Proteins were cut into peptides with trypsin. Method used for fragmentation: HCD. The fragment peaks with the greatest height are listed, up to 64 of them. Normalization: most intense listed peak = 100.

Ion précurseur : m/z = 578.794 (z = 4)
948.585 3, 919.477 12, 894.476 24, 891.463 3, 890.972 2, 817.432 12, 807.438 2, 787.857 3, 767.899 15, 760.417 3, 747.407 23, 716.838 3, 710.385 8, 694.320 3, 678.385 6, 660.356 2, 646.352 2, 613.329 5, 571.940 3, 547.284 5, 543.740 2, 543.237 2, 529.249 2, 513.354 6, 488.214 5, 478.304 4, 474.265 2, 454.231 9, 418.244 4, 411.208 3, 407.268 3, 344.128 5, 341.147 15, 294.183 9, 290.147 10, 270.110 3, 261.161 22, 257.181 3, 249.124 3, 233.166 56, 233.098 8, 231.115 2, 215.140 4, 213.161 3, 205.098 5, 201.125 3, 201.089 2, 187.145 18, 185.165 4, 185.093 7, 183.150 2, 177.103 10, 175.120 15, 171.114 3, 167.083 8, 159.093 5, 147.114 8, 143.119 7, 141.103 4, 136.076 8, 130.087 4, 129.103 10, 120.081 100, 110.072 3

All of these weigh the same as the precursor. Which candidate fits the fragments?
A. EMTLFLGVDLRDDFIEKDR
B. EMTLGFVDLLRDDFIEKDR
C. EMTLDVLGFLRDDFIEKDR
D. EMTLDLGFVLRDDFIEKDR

B; EMTLGFVDLLRDDFIEKDR.

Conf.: 99%
Assignments:
175.120: y1
290.147: y2
418.244: y3
547.284: y4
807.438: y6
710.385: y11++
767.899: y12++
817.432: y13++
890.972: y14++
919.477: y15++
613.329: y15+++
344.128: b3-H2O
233.098: a2
120.081: imm. F